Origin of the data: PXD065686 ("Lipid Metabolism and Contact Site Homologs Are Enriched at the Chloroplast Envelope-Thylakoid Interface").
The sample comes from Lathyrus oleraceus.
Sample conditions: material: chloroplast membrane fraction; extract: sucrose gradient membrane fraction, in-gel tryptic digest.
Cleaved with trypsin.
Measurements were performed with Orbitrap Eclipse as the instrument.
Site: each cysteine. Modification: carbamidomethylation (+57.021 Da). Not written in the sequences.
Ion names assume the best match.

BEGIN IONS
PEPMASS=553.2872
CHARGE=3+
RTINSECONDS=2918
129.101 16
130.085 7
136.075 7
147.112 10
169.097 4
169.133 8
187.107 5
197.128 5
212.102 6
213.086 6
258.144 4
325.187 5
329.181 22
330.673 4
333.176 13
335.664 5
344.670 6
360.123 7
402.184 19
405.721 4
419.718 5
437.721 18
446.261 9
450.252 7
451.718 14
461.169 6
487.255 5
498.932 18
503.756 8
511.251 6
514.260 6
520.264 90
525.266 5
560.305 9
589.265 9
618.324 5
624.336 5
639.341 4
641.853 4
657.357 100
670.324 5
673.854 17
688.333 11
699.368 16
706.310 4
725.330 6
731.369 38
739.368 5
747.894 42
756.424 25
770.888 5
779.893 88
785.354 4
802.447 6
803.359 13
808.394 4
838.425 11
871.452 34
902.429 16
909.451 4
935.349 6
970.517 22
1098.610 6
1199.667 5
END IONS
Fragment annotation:
y1: 147.112
y3: 333.176
y4: 446.261
y5: 560.305
y6: 657.357
y6^2: 329.181
y7: 756.424
y8: 871.452
y9: 970.517
y10: 1098.610
y11: 1199.667
y12^2: 673.854
y13^2: 731.369
y14^2: 779.893
y14^3: 520.264
b2: 197.128
b6: 688.333
b6^2: 344.670
b8: 902.429
b8^2: 451.718
y1-H2O: 129.101
y1-NH3: 130.085
y2-H2O: 258.144
y6-H2O: 639.341
y12-CH4SO^2: 641.853
y13-CH4SO^2: 699.368
y14-CH4SO^2: 747.894
y14-H2O^2: 770.888
b6-CH4SO: 624.336
b6-H2O: 670.324
b6-H2O^2: 335.664
b8-CH4SO: 838.425
a2: 169.133
internal-PN: 212.102
internal-PD: 213.086
internal-PNL: 325.187
internal-PDM[Oxidation]: 360.123
internal-PDM[Oxidation]T: 461.169
internal-PNLGE: 511.251
internal-PDM[Oxidation]TK: 589.265
Peptide: VPDM[Oxidation]TKVDVPNLGEK, very strong
Modified residues: oxidation on M4; Elemental formula: C71H120N18O25S; Error: +0.3 ppm; Explained intensity: 81%; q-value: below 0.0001; Protein match: Uncharacterized protein (KIW84_052904, A0A9D4WRB0); Position in protein: 181-195; Precursor neutral mass: 1656.840 Da; Residues the ladder does not order: G13-E14